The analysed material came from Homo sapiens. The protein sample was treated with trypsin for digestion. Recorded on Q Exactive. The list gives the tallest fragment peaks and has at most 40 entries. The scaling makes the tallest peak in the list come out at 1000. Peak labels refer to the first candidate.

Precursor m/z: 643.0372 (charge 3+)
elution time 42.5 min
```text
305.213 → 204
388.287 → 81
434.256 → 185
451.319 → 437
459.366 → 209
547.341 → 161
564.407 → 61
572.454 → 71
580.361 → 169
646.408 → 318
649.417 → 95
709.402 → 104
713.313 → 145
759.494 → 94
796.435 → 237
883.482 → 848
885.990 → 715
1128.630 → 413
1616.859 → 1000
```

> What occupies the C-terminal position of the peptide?
Lysine, i.e. K.

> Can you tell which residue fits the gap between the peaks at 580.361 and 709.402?
The peaks are 129.041 apart, matching glutamate (E) with residue mass 129.043.

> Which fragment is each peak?
451.319 = y1 +K[TMTpro] | 580.361 = y2 +E | 709.402 = y3 +E | 796.435 = y4 +S | 434.256 = b1 +[TMTpro]-E | 547.341 = b2 +L | 646.408 = b3 +V | 759.494 = b4 +L | 305.213 = whole tag

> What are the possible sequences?
* [TMTpro]-ELVLRSESEEK[TMTpro], probability 99%

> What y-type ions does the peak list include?
y1, y2, y3 and y4.

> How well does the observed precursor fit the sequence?
The calculated m/z equals 643.0379; accordingly, the error equals -1.1 ppm.